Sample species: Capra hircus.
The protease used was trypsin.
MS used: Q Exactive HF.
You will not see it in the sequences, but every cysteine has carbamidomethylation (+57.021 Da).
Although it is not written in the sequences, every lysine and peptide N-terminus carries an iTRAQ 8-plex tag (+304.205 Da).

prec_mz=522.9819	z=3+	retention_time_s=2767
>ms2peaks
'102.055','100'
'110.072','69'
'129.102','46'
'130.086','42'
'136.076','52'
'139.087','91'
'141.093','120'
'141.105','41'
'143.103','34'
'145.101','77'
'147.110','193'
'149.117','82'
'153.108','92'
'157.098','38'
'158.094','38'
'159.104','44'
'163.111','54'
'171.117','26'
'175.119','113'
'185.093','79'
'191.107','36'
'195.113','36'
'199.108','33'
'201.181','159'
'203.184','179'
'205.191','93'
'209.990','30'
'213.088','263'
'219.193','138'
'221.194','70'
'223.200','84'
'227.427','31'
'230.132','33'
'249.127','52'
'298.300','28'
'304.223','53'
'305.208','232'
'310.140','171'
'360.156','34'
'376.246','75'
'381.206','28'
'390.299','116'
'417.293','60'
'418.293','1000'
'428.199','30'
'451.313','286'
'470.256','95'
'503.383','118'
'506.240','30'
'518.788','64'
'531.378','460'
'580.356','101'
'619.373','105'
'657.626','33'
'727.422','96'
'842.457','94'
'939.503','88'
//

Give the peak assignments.
102.055: imm. E | 185.093: PD-CO internal | 195.113: PP internal | 213.088: PD internal | 305.208: cleaved tag | 310.140: PPD internal | 360.156: PDF internal | 390.299: a1 | 418.293: b1 | 451.313: y1 | 470.256: y5 2+ | 503.383: a2 | 518.788: y6 2+ | 531.378: b2 | 580.356: y2 | 727.422: y3 | 842.457: y4 | 939.503: y5

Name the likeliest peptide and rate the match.
LLPPDFEK
Assignment confidence: high, 99%
Close rivals: n/a